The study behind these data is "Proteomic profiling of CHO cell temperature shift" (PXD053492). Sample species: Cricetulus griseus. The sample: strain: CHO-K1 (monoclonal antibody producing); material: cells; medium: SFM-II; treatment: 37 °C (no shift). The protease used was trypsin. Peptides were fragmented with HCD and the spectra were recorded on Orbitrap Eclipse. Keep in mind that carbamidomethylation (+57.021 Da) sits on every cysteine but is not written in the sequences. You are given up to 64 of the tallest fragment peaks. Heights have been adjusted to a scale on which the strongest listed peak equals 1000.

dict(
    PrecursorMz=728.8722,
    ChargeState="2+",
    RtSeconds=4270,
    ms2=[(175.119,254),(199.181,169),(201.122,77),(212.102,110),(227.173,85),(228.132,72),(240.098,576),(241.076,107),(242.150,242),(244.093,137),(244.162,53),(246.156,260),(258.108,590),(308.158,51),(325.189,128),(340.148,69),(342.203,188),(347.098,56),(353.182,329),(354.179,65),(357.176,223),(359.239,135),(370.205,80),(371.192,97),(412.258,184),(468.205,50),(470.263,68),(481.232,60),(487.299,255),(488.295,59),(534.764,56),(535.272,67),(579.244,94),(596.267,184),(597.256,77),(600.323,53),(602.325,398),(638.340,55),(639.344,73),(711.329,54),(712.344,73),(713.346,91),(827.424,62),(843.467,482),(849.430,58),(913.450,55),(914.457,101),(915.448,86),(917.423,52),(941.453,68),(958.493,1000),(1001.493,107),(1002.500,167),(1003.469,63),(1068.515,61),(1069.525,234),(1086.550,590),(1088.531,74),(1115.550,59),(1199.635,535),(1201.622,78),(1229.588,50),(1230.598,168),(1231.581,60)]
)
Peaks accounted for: y1 +R (175.119); y2 +A (246.156); y3 +I (359.239); y4 +Q (487.299); y5 +D (602.325); y7 +LQ (843.467); y8 +D (958.493); y9 +Q (1086.550); y10 +L (1199.635); y10++ (600.323); b2 +EQ (258.108); b3 +L (371.192); y9-NH3 (1069.525); y9-NH3++ (535.272); b2-H2O (240.098); b3-H2O (353.182); b5-H2O (596.267); b5-NH3 (597.256); internal-QL (242.150); internal-QD (244.093); internal-LQD (357.176); internal-QLQ (370.205); internal-LQDL (470.263)
Ranked matches:
- EQLQDLQDQIAR (99%)
Modifications: none
Formula: C60H101N19O23
Calculated monoisotopic mass: 1455.7318 Da
Protein match: Golgin subfamily A member 5 (Golga5, G3I1H4)
Residues: 514-525
Observed mass: 1455.730 Da
Stretches of unproven order: E1-Q2, L6-Q7